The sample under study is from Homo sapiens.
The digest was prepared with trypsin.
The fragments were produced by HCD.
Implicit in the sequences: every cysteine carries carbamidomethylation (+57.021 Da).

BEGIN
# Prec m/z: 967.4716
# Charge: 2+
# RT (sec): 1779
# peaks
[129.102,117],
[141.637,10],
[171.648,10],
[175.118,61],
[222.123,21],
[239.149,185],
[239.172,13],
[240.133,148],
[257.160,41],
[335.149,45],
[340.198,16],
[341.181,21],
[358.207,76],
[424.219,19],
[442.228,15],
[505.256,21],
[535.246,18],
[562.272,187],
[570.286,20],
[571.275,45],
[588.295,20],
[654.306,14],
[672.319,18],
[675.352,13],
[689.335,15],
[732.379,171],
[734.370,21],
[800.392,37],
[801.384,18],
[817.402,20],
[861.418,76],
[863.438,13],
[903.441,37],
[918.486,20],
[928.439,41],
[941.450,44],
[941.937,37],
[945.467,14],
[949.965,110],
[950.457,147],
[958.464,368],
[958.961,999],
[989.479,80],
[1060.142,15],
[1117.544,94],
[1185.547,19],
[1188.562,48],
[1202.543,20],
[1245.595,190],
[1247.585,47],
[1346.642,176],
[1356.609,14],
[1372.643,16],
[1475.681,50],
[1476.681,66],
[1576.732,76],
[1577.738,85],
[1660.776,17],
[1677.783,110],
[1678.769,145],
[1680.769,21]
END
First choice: QKTTETGAQQEGIGGLCR
Confidence: very strong, 99%
Other possibilities: none
Formula: C77H132N26O30S
Calculated mass: 1932.9323 Da
Error: -1.9 ppm
Bonds covered: 16 of 17
Observed mass: 1932.929 Da
Order not shown by the fragments: G15-L16
Peaks accounted for: 175.118 y1, 239.149 b2-H2O, 240.133 b2-NH3, 257.160 b2, 335.149 y2, 340.198 b3-H2O, 341.181 b3-NH3, 358.207 b3, 442.228 b4-NH3, 505.256 y4, 562.272 y5, 570.286 b5-H2O, 571.275 b5-NH3, 588.295 b5, 672.319 b6-NH3, 675.352 y6, 689.335 b6, 732.379 y7, 800.392 b16^2, 817.402 b8, 861.418 y8, 903.441 y17^2, 928.439 b9-NH3, 945.467 b9, 958.464 prec-H2O^2, 958.961 prec-NH3^2, 989.479 y9, 1117.544 y10, 1185.547 b11-NH3, 1188.562 y11, 1202.543 b11, 1245.595 y12, 1346.642 y13, 1372.643 b13, 1475.681 y14, 1476.681 y14 isotope, 1576.732 y15, 1577.738 y15 isotope, 1660.776 y16-NH3, 1677.783 y16